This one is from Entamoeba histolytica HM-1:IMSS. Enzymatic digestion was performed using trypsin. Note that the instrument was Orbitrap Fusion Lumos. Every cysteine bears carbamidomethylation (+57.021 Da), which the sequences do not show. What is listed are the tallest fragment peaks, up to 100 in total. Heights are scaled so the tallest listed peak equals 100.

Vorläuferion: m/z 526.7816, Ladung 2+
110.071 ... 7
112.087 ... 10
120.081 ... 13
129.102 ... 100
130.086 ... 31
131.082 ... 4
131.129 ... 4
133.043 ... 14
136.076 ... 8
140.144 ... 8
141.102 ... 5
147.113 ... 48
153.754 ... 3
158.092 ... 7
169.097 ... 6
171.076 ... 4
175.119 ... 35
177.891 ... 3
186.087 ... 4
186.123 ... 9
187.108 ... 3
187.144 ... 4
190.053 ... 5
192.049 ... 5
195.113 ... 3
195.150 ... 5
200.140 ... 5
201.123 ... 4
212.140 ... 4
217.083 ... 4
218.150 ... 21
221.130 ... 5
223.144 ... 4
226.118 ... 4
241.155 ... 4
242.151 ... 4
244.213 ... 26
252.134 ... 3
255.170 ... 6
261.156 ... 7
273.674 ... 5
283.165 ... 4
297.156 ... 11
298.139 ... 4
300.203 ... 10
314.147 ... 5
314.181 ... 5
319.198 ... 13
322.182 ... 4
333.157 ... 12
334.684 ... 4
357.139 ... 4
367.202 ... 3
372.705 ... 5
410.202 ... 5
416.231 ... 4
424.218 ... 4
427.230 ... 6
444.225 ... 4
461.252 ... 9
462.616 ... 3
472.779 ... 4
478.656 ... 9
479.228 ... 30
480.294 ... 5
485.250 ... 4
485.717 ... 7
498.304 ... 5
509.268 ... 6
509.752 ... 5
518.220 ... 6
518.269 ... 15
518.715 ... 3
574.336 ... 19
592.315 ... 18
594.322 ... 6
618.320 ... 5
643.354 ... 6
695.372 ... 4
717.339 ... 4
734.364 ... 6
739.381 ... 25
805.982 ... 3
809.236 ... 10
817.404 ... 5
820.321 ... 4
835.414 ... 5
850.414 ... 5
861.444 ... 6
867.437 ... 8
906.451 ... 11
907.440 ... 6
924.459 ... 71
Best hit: KGQFICTAK (99%)
Modifications: only the fixed ones
Matched intensity: 60%
From protein: Cleavage and polyadenylation specificity factor subunit, putative (EHI_106110, C4M386)
Observed mass: 1051.549 Da
Order not shown by the fragments: none
Annotated peaks:
m/z 120.081: Imm-F
m/z 129.102: y1-18
m/z 130.086: y1-17
m/z 133.043: Imm-C(cam)
m/z 147.113: y1
m/z 158.092: GQ-28 internal
m/z 169.097: b2-17
m/z 186.087: GQ internal
m/z 186.123: b2
m/z 200.140: y2-18
m/z 201.123: y2-17
m/z 218.150: y2
m/z 297.156: b3-17
m/z 314.181: b3
m/z 319.198: y3
m/z 333.157: GQF internal
m/z 444.225: b4-17
m/z 461.252: b4
m/z 479.228: y4
m/z 518.269: prec-17^2+
m/z 574.336: b5
m/z 592.315: y5
m/z 717.339: b6-17
m/z 734.364: b6
m/z 739.381: y6
m/z 817.404: b7-18
m/z 835.414: b7
m/z 850.414: y7-17
m/z 867.437: y7
m/z 906.451: b8
m/z 907.440: y8-17
m/z 924.459: y8